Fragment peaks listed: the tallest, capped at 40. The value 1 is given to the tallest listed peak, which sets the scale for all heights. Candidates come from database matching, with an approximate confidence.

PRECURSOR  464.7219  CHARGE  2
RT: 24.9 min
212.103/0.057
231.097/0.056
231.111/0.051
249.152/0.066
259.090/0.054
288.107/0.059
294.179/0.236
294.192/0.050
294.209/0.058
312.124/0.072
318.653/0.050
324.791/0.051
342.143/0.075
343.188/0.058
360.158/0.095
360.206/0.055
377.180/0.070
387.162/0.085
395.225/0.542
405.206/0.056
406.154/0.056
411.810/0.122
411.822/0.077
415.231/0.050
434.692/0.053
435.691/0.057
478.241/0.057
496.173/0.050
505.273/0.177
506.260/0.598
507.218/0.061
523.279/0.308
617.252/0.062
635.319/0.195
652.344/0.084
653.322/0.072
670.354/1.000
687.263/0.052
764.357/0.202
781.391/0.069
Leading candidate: EEFQTFK, confident, 99%
Modified residues: none
Molecular formula: C43H61N9O14
Monoisotopic mass: 927.4338 Da
Precursor mass error: -4.9 ppm
Share of listed intensity explained: 64%
Cleavages seen: 4 of 6
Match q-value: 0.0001
Neutral mass: 927.429 Da
Ions assigned:
212.103/0.057 (unknown)
231.097/0.056 (a2)
231.111/0.051 (unknown)
249.152/0.066 (unknown)
259.090/0.054 (b2)
288.107/0.059 (unknown)
294.179/0.236 (y2)
294.192/0.050 (unknown)
294.209/0.058 (unknown)
312.124/0.072 (unknown)
318.653/0.050 (unknown)
324.791/0.051 (unknown)
342.143/0.075 (unknown)
343.188/0.058 (unknown)
360.158/0.095 (unknown)
360.206/0.055 (unknown)
377.180/0.070 (internal FQT)
387.162/0.085 (unknown)
395.225/0.542 (y3)
405.206/0.056 (unknown)
406.154/0.056 (b3)
411.810/0.122 (unknown)
411.822/0.077 (unknown)
415.231/0.050 (unknown)
434.692/0.053 (unknown)
435.691/0.057 (unknown)
478.241/0.057 (unknown)
496.173/0.050 (unknown)
505.273/0.177 (y4-18)
506.260/0.598 (y4-17)
507.218/0.061 (unknown)
523.279/0.308 (y4)
617.252/0.062 (b5-18)
635.319/0.195 (unknown)
652.344/0.084 (y5-18)
653.322/0.072 (y5-17)
670.354/1.000 (y5)
687.263/0.052 (unknown)
764.357/0.202 (unknown)
781.391/0.069 (y6-18)

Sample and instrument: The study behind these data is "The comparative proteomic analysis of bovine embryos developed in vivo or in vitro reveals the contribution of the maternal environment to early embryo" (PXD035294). Source species: Bos taurus. Recorded for this sample: material: pool of 4 embryos; time: 8-12 cell stage. Proteins were cut into peptides with trypsin. Acquired on timsTOF.